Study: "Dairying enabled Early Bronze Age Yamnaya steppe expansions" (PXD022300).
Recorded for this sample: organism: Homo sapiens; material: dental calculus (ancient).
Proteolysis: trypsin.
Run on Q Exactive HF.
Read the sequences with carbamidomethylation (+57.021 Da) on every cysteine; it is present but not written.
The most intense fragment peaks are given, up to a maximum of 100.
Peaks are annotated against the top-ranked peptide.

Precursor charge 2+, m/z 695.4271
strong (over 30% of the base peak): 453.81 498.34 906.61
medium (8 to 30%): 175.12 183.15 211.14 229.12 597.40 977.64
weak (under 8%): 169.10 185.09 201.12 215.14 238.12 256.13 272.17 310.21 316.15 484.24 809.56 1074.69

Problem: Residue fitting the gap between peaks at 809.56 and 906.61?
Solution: The spacing comes out at 97.05. That corresponds to proline (P), residue mass 97.05.

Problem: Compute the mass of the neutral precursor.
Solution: Computed: 1388.840 Da. Method: (m/z − 1.00728) × 2.

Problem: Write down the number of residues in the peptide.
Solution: Residues: 13.

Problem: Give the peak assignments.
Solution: 906.61 [y8+] | 453.81 [y8++] | 498.34 [y4+] | 597.40 [y5+] | 229.12 [b2+] | 211.14 [PL internal] | 175.12 [y1+] | 183.15 [PL-CO internal] | 977.64 [y9+] | 1074.69 [y10+] | 310.21 [PLV internal] | 256.13 [SPA internal] | 201.12 [a2+] | 809.56 [y7+] | 169.10 [PA internal] | 316.15 [b3+] | 484.24 [b5+] | 238.12 [SPA-H2O internal] | 185.09 [SP internal]

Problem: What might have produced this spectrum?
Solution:
1) LDSPAPLVVPILR (prob. 99%)

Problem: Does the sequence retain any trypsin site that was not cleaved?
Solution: The peptide contains none.

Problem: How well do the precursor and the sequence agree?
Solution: Against the calculated m/z of 695.4268, the error is +0.4 ppm.